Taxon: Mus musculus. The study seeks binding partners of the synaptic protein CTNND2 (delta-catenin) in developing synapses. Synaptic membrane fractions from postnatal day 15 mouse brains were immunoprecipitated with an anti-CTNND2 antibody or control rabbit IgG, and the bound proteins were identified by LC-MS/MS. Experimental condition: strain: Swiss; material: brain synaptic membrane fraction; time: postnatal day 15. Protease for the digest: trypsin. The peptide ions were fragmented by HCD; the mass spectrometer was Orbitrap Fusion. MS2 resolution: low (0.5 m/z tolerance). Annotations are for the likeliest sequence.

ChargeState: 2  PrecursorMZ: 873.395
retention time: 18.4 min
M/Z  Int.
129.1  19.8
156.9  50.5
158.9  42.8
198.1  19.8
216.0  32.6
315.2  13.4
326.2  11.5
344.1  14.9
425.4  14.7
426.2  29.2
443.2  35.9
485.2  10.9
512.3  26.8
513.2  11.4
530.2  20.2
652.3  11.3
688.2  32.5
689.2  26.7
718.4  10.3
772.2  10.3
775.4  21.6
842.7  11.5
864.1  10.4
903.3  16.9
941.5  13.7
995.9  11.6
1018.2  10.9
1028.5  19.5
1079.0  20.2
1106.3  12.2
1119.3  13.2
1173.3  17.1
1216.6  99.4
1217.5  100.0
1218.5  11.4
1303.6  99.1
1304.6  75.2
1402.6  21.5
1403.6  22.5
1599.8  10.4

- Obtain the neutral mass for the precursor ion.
  1744.775 Da, the result of (m/z minus 1.00728) times 2.

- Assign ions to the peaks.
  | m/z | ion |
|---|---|
| 688.2 | y6 |
| 775.4 | y7 |
| 903.3 | y8 |
| 1119.3 | y10 |
| 1216.6 | y11 |
| 1303.6 | y12 |
| 652.3 | y12++ |
| 1402.6 | y13 |
| 216.0 | b3 |
| 344.1 | b4 |
| 443.2 | b5 |
| 530.2 | b6 |
| 198.1 | b3-H2O |
| 326.2 | b4-H2O |
| 426.2 | b5-NH3 |
| 512.3 | b6-H2O |
| 129.1 | b2 or y1-H2O |
| 1599.8 | b16 or y15-H2O |
| 864.1 | prec-H2O++ |
| 1304.6 | y12 13C |
| 1403.6 | y13 13C |

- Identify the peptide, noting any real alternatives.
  {"GASQVSPSEQSPEADEK": 0.99}

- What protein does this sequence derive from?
  E3 ubiquitin-protein ligase TTC3 (Ttc3, O88196), residues 1789 to 1805.

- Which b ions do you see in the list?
  b3, b4, b5 and b6.

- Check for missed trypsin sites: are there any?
  None were missed.

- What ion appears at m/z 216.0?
  The peak at m/z 216.0 comes from b3, that is, the first 3 residues (GAS), charge 1+.